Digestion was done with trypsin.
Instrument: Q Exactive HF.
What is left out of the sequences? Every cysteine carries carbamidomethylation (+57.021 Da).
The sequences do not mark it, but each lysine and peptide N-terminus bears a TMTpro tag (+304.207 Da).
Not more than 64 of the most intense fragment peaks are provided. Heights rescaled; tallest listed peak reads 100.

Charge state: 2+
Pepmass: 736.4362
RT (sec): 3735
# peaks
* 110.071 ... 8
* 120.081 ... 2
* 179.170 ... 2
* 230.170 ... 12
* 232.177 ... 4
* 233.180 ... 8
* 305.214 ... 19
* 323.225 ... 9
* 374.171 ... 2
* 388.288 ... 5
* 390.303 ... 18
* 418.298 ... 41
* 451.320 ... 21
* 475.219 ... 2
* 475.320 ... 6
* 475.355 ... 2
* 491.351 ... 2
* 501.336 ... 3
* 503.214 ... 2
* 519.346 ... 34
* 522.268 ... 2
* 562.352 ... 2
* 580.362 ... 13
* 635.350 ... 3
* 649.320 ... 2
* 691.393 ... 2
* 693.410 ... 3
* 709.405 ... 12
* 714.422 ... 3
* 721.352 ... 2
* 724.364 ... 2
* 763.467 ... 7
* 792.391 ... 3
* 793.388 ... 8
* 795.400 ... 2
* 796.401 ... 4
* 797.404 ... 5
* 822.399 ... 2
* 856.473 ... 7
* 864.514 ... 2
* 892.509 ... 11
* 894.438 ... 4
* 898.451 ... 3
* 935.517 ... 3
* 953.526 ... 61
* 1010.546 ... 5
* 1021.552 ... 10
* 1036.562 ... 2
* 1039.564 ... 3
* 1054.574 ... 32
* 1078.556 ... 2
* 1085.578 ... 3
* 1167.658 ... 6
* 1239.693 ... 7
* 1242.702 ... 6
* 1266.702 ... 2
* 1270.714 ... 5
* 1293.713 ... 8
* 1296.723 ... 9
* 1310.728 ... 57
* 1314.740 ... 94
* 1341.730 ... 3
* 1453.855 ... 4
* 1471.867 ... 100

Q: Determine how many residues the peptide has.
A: Length: 7 residues.

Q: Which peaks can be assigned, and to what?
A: {"parent": 1471.867, "y5": 953.526, "b1": 418.298, "b2": 519.346, "y6": 1054.574, "y1": 451.320, "intact tag": 305.214, "a1": 390.303, "y2": 580.362, "y3": 709.405, "b5": 892.509, "b6": 1021.552, "y4": 856.473, "b4": 763.467, "b2-18": 501.336, "y5-18": 935.517, "y6-18": 1036.562, "a2": 491.351, "internal-PFEE": 503.214, "imm(F)": 120.081, "y3-18": 691.393, "a5": 864.514, "internal-TPFE": 475.219, "y2-18": 562.352, "internal-PFE": 374.171}

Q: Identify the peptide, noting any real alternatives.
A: ITPFEEK (firm, 99%)

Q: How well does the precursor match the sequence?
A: Theoretical m/z 736.4362; mass error -0.1 ppm.

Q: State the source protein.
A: Malate dehydrogenase, mitochondrial (Mdh2, P04636), residues 308 to 314; it is shared, with other genes numbering 1.